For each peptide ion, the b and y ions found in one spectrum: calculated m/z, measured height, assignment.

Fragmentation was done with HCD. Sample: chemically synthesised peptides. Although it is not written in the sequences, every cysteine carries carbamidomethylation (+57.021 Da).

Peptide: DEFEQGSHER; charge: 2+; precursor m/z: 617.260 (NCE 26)
175.119 11 y1
245.077 60 b2
304.162 14 y2
357.170 6 y6^2
392.145 30 b3
421.691 10 y7^2
441.220 13 y3
495.225 100 y8^2
521.188 21 b4
528.253 14 y4
559.747 25 y9^2
585.274 71 y5
649.246 5 b5
706.268 4 b6
713.333 68 y6
842.375 54 y7
930.359 6 b8
989.444 30 y8
1059.401 9 b9

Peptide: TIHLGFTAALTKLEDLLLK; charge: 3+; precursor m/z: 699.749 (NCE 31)
147.113 49 y1
187.144 63 y3^2
215.139 11 b2
260.197 44 y2
352.198 100 b3
373.281 12 y3
421.232 3 b8^2
456.751 4 b9^2
465.282 18 b4
486.365 22 y4
522.303 3 b5
536.834 13 y9^2
593.376 5 y10^2
601.392 11 y5
669.372 5 b6
684.406 4 b13^2
714.937 9 y13^2
730.435 23 y6
770.420 4 b7
806.441 5 b15^2
816.982 51 y15^2
841.457 16 b8
843.519 44 y7
873.524 28 y16^2
912.494 36 b9
919.525 4 b17^2
942.054 16 y17^2
971.614 23 y8
1025.578 14 b10
1072.661 30 y9
1126.625 5 b11
1185.745 9 y10
1256.782 4 y11

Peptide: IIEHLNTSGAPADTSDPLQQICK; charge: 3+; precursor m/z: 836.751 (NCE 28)
147.113 9 y1
227.175 2 b2
307.143 31 y2
420.228 12 y3
443.744 33 y7^2
483.256 3 b9^2
493.277 8 b4
501.258 5 y8^2
518.775 4 b10^2
548.286 18 y4
567.301 7 b11^2
595.298 2 y10^2
602.820 2 b12^2
606.361 11 b5
660.333 4 b13^2
676.345 14 y5
688.330 2 y12^2
710.857 6 b14^2
720.404 7 b6
736.856 53 y13^2
772.375 2 y14^2
789.429 7 y6
821.452 8 b7
886.482 79 y7
908.484 7 b8
965.505 18 b9
1001.508 22 y8
1036.542 100 b10
1088.541 22 y9
1189.588 11 y10
1204.632 8 b12
1304.615 13 y11
1319.659 7 b13
1375.652 5 y12
1420.707 3 b14
1472.705 8 y13
1622.766 7 b16

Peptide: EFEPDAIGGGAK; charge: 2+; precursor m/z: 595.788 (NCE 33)
147.113 7 y1
218.150 2 y2
275.171 3 y3
277.118 17 b2
332.193 9 y4
389.214 51 y5
393.211 41 y9^2
406.161 2 b3
502.298 17 y6
531.267 1 y11^2
573.336 23 y7
688.362 24 y8
785.415 100 y9
914.458 12 y10

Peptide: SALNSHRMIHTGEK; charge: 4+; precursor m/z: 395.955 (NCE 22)
147.113 2 y1
159.076 13 b2
217.616 1 y4^2
272.160 1 b3
276.155 1 y2
286.145 1 y5^2
324.508 1 y8^3
333.177 1 y3
370.194 1 y9^3
383.198 1 b10^3
383.701 1 b7^2
399.205 3 y10^3
408.208 1 y7^2
434.225 3 y4
437.219 17 y11^3
449.222 1 b8^2
473.235 1 b5
474.914 100 y12^3
478.902 2 b13^3
486.258 1 y8^2
498.593 25 y13^3
505.764 1 b9^2
554.788 3 y9^2
571.283 2 y5
574.293 1 b10^2
598.304 10 y10^2
610.294 1 b6
624.817 1 b11^2
655.325 15 y11^2
684.367 1 y6
711.867 1 y12^2
717.849 1 b13^2
815.408 1 y7

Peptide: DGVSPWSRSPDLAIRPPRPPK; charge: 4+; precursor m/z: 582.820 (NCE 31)
147.113 4 y1
171.113 2 y3^2
173.056 6 b2
244.166 1 y2
249.163 1 y4^2
272.124 11 b3
341.218 2 y3
359.156 5 b4
452.942 1 y12^3
516.327 1 y9^2
533.986 1 y14^3
562.997 5 y15^3
572.869 15 y10^2
611.320 1 b17^3
625.023 9 y16^3
630.383 1 y11^2
649.312 5 b12^2
657.374 59 y17^3
678.909 2 y12^2
686.385 100 y18^3
691.425 2 y6
719.408 10 y19^3
722.425 1 y13^2
738.415 3 y20^3